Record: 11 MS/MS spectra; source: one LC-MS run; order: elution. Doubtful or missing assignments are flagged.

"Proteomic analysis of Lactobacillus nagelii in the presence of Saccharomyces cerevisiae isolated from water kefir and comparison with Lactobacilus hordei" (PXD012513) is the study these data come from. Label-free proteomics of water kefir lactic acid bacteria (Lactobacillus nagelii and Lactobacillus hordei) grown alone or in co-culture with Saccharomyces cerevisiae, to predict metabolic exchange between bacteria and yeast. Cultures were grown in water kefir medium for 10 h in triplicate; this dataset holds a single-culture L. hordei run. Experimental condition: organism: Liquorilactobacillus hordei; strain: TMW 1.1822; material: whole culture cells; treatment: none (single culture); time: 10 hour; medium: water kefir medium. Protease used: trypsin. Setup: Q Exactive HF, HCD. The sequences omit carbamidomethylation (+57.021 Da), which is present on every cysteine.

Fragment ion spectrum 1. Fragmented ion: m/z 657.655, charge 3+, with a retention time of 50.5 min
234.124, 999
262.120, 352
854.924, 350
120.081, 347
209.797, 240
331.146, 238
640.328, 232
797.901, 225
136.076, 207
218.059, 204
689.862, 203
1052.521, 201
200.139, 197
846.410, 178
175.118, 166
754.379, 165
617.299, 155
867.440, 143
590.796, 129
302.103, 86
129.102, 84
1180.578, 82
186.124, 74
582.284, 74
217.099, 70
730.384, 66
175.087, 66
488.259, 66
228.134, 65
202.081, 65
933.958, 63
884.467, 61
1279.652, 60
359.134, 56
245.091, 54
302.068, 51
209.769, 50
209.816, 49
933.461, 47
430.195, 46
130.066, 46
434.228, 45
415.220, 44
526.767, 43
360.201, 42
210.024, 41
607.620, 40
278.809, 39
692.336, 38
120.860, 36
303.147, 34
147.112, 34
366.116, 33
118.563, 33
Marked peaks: 175.118 is y1+ +R | 360.201 is y3+ +GQ | 488.259 is y4+ +Q | 617.299 is y5+ +E | 730.384 is y6+ +I | 867.440 is y7+ +H | 434.228 is y7++ | 1052.521 is y9+ +GQ | 526.767 is y9++ | 1180.578 is y10+ +Q | 590.796 is y10++ | 1279.652 is y11+ +V | 640.328 is y11++ | 689.862 is y12++ +V | 754.379 is y13++ +E | 797.901 is y14++ +S | 854.924 is y15++ +N | 262.120 is b2+ +NF | 582.284 is y10-NH3++ | 846.410 is y15-NH3++ | 245.091 is b2-NH3+ | 359.134 is b3-NH3+ | 234.124 is a2+ | 200.139 is internal-VQ-CO | 202.081 is internal-NS | 228.134 is internal-VQ | 415.220 is internal-SEVV | 430.195 is internal-NSEV | 120.081 is imm. F
Candidates: {"NFNSEVVQGQHIEQGQR selected as M+1": 0.99}
Residues the ladder does not order: N1-F2, G9-Q10, G15-Q16

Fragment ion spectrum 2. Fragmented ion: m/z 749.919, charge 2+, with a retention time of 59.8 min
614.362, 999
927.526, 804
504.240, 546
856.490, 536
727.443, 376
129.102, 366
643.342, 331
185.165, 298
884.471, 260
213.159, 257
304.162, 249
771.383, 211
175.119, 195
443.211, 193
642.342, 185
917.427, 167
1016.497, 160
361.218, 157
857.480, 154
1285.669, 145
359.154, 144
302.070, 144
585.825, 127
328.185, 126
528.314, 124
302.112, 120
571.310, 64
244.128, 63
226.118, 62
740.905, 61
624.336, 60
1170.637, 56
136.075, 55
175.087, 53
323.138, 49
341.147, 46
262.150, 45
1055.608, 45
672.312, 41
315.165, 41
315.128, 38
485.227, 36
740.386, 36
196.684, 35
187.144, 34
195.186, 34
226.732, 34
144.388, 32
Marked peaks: 175.119 is y1+ +R | 262.150 is y2+ +S | 361.218 is y3+ +V | 614.362 is y6+ +PGV | 727.443 is y7+ +L | 856.490 is y8+ +E | 927.526 is y9+ +A | 1055.608 is y10+ +K | 528.314 is y10++ | 1170.637 is y11+ +D | 585.825 is y11++ | 1285.669 is y12+ +D | 643.342 is y12++ | 213.159 is b2+ +LV | 328.185 is b3+ +D | 443.211 is b4+ +D | 571.310 is b5+ +K | 642.342 is b6+ +A | 771.383 is b7+ +E | 884.471 is b8+ +L | 624.336 is b6-H2O+ | 185.165 is a2+ | 740.905 is p-NH3++ | 244.128 is internal-DK | 315.165 is internal-DKA | 359.154 is internal-DDK
Candidates: {"LVDDKAELPGVVSR selected as M+1": 0.99}
Residues the ladder does not order: L1-V2, P9-V11

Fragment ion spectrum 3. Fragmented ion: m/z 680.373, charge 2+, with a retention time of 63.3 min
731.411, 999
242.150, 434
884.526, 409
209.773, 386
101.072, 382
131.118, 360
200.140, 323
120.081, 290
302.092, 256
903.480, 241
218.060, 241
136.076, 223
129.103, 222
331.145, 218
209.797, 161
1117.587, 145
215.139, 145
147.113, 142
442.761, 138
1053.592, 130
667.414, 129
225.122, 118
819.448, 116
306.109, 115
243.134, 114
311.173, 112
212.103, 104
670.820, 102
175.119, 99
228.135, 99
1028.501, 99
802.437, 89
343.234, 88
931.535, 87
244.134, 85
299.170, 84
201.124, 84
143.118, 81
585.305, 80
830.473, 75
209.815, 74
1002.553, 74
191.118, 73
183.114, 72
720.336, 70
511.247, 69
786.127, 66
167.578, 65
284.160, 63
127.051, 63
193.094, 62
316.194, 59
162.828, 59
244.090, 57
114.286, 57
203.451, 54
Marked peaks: 147.113 is y1+ +K | 731.411 is y6+ | 830.473 is y7+ +V | 931.535 is y8+ +T | 1117.587 is y10+ +GE | 242.150 is b2+ +LQ | 299.170 is b3+ +G | 129.103 is y1-H2O+ | 667.414 is y6-CH4SO+ | 1053.592 is y10-CH4SO+ | 225.122 is b2-NH3+ | 511.247 is b5-H2O+ | 585.305 is internal-PLM[Oxidation]NI | 101.072 is imm. Q
Candidates: {"LQGETVPLM[Oxidation]NIK selected as M+1": 0.99}
Residues the ladder does not order: L1-Q2, P7-I11

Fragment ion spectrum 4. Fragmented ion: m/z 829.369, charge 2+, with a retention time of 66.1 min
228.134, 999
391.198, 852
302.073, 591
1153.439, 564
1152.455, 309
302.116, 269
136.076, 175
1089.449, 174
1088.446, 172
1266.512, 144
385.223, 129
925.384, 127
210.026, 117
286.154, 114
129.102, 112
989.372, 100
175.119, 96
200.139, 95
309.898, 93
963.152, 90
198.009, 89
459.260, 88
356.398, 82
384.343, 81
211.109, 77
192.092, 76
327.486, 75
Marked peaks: 175.119 is y1+ +R | 989.372 is y8+ | 1152.455 is y9+ +Y | 228.134 is b2+ +LN | 391.198 is b3+ +Y | 1088.446 is y9-CH4SO+ | 211.109 is b2-NH3+ | 925.384 is b7-NH3+ | 200.139 is a2+ | 136.076 is imm. Y | 1089.449 is y9-CH4SO+ 13C
Candidates: {"LNYIYCDTGAM[Oxidation]YR selected as M+2": 0.80, "another sequence or form": 0.20}

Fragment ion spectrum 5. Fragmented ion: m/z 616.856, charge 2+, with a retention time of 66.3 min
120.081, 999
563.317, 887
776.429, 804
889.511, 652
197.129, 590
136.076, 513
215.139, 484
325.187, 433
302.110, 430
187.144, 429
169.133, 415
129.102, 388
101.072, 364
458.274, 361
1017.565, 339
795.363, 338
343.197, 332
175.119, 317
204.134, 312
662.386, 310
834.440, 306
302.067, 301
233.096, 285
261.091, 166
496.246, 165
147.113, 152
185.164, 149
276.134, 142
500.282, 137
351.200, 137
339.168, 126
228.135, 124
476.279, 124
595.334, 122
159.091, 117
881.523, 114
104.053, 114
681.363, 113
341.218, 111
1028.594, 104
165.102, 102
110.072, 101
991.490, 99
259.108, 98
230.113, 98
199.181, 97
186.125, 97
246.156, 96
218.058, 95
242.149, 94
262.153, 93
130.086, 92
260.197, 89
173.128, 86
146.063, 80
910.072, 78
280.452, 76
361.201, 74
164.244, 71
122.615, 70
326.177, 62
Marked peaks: 175.119 is y1+ +R | 262.153 is y2+ +S | 476.279 is y4+ +TL | 563.317 is y5+ +S | 662.386 is y6+ +V | 776.429 is y7+ +N | 889.511 is y8+ +L | 1017.565 is y9+ +Q | 215.139 is b2+ +LT | 343.197 is b3+ +Q | 458.274 is y4-H2O+ | 500.282 is y9-H2O++ | 197.129 is b2-H2O+ | 325.187 is b3-H2O+ | 187.144 is a2+ | 228.135 is internal-LN | 230.113 is internal-TQ | 242.149 is internal-QL | 101.072 is imm. Q
Candidates: {"LTQLNVSTLSR selected as M+1": 0.99}
Residues the ladder does not order: L1-T2, T8-L9

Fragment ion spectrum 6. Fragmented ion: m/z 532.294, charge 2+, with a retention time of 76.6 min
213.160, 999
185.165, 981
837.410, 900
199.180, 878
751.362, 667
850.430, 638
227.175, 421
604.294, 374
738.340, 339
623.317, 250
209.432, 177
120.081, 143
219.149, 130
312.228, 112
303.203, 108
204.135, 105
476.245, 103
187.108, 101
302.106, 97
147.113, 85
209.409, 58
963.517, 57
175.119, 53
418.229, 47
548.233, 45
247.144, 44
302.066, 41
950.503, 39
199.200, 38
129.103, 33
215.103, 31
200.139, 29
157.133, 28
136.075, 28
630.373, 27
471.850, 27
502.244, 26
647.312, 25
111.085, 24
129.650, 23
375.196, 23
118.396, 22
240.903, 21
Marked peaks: 147.113 is y1+ +K | 204.135 is y2+ +G | 303.203 is y3+ +V | 418.229 is y4+ +D | 604.294 is y6+ +GE | 751.362 is y7+ +F | 850.430 is y8+ +V | 963.517 is y9+ +L | 213.160 is b2+ +VL | 312.228 is b3+ +V | 129.103 is y1-H2O+ | 187.108 is y2-NH3+ | 185.165 is a2+ | 215.103 is internal-DV | 219.149 is internal-VF-CO | 247.144 is internal-VF | 120.081 is imm. F
Candidates: {"VLVFGEDVGK selected as M+1": 0.99}
Residues the ladder does not order: G5-E6

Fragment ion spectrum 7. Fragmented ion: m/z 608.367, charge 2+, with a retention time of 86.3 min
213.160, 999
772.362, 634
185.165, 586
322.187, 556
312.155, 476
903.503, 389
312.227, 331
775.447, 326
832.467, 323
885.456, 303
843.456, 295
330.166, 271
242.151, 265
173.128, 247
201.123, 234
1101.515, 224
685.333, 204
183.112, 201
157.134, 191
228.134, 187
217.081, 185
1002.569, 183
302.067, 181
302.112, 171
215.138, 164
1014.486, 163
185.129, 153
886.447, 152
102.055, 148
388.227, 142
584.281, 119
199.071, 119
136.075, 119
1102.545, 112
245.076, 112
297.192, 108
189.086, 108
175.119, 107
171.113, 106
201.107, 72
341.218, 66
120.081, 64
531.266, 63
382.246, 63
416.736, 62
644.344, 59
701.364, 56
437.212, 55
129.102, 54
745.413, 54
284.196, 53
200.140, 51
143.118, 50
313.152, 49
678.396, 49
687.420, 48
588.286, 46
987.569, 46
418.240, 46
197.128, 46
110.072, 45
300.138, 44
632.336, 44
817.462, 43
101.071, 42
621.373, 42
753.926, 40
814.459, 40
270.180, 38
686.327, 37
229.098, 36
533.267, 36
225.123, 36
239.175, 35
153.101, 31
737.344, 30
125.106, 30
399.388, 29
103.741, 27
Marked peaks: 382.246 is y3+ +HLI | 621.373 is y6+ +PAA | 678.396 is y7+ +G | 775.447 is y8+ +P | 388.227 is y8++ | 832.467 is y9+ +G | 416.736 is y9++ | 903.503 is y10+ +A | 1002.569 is y11+ +V | 213.160 is b2+ +VL | 312.227 is b3+ +V | 185.165 is a2+ | 228.134 is internal-VAG | 284.196 is internal-LVA | 322.187 is internal-AHL | 341.218 is internal-LVAG | 531.266 is internal-PGPAAH | 110.072 is imm. H
Candidates: {"VLVAGPGPAAHLI selected as M+1": 0.99}
Residues the ladder does not order: V1-L2, P8-A10, H11-I13

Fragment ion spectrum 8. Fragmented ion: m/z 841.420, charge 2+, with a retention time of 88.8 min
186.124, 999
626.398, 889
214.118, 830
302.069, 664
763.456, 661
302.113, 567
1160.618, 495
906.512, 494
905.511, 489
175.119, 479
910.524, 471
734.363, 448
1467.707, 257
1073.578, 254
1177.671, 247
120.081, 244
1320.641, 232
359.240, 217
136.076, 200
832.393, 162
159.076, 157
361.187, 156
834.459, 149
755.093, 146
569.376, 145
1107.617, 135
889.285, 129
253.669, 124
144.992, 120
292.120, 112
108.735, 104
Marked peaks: 175.119 is y1+ +R | 359.240 is y3+ +LA | 569.376 is y5+ +PI | 626.398 is y6+ +G | 763.456 is y7+ +H | 910.524 is y8+ +F | 1073.578 is y9+ +Y | 1160.618 is y10+ +S | 1320.641 is y11+ +C | 1467.707 is y12+ +F | 734.363 is y12++ | 214.118 is b2+ +NV | 361.187 is b3+ +F | 186.124 is a2+ | 120.081 is imm. F | 136.076 is imm. Y
Candidates: {"NVFCSYFHGPILAR selected as M+1": 0.99}
Residues the ladder does not order: N1-V2, P10-I11, L12-A13

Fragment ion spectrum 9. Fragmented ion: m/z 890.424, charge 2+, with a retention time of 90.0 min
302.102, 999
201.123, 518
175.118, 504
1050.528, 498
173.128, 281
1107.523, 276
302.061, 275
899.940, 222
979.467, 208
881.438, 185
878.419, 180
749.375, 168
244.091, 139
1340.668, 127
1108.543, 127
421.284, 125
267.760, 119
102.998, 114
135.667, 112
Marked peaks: 175.118 is y1+ +R | 749.375 is y6+ | 878.419 is y7+ +E | 979.467 is y8+ +T | 1107.523 is y10+ +GA | 201.123 is b2+ +TV | 173.128 is a2+ | 244.091 is internal-NE
Candidates: {"TVLDNEGATEAMSWVR selected as M+1": 0.90}
Residues the ladder does not order: T1-V2, L3-E6, G7-A8, A11-V15

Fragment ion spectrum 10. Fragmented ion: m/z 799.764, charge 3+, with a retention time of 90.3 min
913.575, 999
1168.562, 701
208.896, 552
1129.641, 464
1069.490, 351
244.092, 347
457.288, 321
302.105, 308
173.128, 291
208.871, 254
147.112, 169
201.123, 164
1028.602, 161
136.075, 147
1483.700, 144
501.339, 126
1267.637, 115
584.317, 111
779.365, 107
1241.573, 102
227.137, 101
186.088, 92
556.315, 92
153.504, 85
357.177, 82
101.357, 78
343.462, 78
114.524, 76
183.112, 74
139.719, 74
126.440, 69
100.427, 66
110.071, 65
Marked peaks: 147.112 is y1+ +K | 501.339 is y4+ +QII | 913.575 is y8+ | 457.288 is y8++ | 1028.602 is y9+ +D | 1129.641 is y10+ +T | 201.123 is b2+ +TV | 584.317 is b5+ +VFH | 1069.490 is b10+ | 1168.562 is b11+ +V | 1267.637 is b12+ +V | 1483.700 is b14+ +TD | 556.315 is y10-H2O++ | 183.112 is b2-H2O+ | 173.128 is a2+ | 110.071 is imm. H
Candidates: {"TVVFHPSDEGVVTDPTTLQIIK selected as M+1": 0.90}
Residues the ladder does not order: T1-V2, V3-H5, P6-G10, P15-L18, Q19-I21

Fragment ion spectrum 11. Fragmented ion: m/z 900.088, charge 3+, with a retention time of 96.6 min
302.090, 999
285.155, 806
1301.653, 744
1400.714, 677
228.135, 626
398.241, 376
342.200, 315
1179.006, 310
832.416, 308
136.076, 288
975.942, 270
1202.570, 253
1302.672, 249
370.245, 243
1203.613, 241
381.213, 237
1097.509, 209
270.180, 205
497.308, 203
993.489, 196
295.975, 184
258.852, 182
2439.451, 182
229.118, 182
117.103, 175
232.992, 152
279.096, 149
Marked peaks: 993.489 is y8+ | 975.942 is y16++ | 229.118 is b2+ +LD | 342.200 is b3+ +L | 136.076 is imm. Y
Candidates: {"LDLYNQDLDDEDRVPASWTEFR selected as M+1": 0.55, "another sequence or form": 0.45}